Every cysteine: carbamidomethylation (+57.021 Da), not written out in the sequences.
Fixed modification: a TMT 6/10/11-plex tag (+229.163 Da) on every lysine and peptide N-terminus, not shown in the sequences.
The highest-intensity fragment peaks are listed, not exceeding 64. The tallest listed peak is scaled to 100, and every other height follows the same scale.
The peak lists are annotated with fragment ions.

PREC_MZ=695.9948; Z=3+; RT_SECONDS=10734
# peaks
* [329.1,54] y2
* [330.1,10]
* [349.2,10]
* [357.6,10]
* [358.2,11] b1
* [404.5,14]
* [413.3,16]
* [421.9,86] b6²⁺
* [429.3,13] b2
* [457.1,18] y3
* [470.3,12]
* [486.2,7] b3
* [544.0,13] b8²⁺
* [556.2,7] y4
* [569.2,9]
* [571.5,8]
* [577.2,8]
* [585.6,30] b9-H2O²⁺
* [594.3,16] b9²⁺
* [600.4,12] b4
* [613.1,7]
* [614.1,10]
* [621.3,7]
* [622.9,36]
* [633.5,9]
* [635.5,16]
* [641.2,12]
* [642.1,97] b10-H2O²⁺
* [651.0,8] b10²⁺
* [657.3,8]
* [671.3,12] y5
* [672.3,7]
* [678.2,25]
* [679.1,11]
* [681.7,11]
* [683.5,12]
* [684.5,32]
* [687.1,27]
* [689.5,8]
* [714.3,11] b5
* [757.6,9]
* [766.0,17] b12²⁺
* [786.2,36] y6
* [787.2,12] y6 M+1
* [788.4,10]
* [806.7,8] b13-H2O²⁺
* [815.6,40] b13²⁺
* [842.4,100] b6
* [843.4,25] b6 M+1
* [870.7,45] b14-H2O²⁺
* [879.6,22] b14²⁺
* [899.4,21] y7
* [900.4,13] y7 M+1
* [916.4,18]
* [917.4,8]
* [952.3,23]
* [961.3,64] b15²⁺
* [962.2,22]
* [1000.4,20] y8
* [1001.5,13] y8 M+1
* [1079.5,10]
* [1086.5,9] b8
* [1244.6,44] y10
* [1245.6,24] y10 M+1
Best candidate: QAGNNQPFTLDDVQYM[+15.9949], probability 99%
Modified residues: oxidation on M16 | Mass error: -2.4 ppm | Explained intensity: 68% | Bonds covered: 14 of 15 | Specificity: one end was not made by the enzyme

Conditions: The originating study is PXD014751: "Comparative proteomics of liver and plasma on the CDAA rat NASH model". The sample was obtained from Rattus norvegicus. The sample: strain: Han Wistar (RjHan:WI); time: 12 weeks on diet; diet: CDAA and CSAA animals mixed in one TMT plex. The digestion used trypsin. Note that the data were acquired on Orbitrap Fusion Lumos with CID fragmentation. Low-resolution MS/MS; allow 0.5 m/z on fragment masses.